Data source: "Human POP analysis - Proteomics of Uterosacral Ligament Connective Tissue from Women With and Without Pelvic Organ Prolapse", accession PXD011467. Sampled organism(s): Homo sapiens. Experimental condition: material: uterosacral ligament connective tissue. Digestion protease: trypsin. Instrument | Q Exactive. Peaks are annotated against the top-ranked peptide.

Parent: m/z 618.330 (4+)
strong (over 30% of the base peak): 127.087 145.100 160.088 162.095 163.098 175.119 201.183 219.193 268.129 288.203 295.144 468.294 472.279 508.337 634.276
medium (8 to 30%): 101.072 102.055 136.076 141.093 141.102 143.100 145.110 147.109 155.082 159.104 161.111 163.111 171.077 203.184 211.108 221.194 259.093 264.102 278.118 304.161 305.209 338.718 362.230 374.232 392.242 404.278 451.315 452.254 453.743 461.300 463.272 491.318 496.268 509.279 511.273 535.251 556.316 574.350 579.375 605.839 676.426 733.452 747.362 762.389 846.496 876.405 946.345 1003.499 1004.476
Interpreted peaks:
451.315,y1 +K(itraq8)
508.337,y2 +G
579.375,y3 +A
676.426,y4 +P
338.718,y4++
733.452,y5 +G
846.496,y6 +P(ox)
472.279,y7++ +P
605.839,y10++ +PP(ox)G
1003.499,b8
491.318,y2-NH3
305.209,cleaved tag
Top candidate: (itraq8)-TGP(ox)P(ox)GP(ox)SGISGPP(ox)GPP(ox)GPAGK(itraq8)
Certainty: long shot, 35%
Alternative assignments: something unlisted, likely, 65%